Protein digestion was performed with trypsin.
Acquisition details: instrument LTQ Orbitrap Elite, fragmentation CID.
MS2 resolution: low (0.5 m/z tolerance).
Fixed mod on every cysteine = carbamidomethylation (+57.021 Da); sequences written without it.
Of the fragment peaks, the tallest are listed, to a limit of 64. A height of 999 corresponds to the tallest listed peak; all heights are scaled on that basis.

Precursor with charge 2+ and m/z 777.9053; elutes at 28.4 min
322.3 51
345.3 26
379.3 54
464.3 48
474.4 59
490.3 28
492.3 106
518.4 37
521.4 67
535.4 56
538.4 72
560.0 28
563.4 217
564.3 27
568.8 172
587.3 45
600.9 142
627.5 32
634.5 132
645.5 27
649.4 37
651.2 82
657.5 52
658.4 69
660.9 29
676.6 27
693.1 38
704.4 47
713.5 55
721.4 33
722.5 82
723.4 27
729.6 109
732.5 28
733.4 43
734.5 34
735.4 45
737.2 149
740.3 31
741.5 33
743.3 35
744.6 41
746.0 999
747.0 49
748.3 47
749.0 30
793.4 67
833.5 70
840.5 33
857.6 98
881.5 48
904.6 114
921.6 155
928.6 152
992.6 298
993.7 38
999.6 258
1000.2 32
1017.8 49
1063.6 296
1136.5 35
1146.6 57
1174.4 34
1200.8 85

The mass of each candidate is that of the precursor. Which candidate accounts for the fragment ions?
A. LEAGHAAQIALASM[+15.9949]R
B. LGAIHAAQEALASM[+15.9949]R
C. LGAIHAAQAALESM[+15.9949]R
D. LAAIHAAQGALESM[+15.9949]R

Option C, LGAIHAAQAALESM[+15.9949]R. b and y ions matched to peaks: 4 for A, 15 for B, 20 for C and 9 for D.

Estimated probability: 0.99
Labelled peaks: 322.3 = y2, 464.3 = a5, 474.4 = b5-H2O, 492.3 = b5, 521.4 = y4-NH3, 535.4 = a6, 538.4 = y4, 563.4 = b6, 564.3 = b6 13C, 600.9 = y11 2+, 634.5 = b7, 651.2 = y5, 657.5 = y12 2+, 704.4 = y6-H2O, 722.5 = y6, 723.4 = y6 13C, 744.6 = b8-H2O, 793.4 = y7, 833.5 = b9, 904.6 = b10, 921.6 = y8, 992.6 = y9, 993.7 = y9 13C, 999.6 = b11-H2O, 1017.8 = b11, 1063.6 = y10, 1146.6 = b12, 1200.8 = y11